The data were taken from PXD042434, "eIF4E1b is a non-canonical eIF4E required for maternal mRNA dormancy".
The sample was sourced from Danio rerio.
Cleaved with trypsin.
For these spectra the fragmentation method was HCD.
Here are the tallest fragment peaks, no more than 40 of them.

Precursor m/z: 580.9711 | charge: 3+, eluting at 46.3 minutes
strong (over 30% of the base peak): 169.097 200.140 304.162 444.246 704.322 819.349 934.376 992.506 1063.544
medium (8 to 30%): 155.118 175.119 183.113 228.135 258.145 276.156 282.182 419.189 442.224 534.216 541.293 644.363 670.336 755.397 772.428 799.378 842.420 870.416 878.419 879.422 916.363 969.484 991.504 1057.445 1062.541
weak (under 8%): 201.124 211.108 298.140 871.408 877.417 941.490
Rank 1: RGPMVEQ(deam)AVQTVPAEK (confident)
Formula: C74H125N21O25S | Monoisotopic mass: 1739.8876 Da | Share of listed intensity explained: 26% | Cleavages seen: 9 of 15 | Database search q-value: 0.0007 | Protein match: Zgc:55673 protein (lsm14b, A8E580) | Organism: Danio rerio | Residues whose order the peaks leave open: R1-M4, T11-V12, P13-A14, E15-K16
Fragment ions: 258.145 y2-H2O, 276.156 y2, 298.140 int PAE, 442.224 b4, 444.246 y4, 541.293 b5, 644.363 y6, 670.336 b6, 755.397 y7-NH3, 772.428 y7, 799.378 b7, 842.420 a8, 870.416 b8, 941.490 a9, 969.484 b9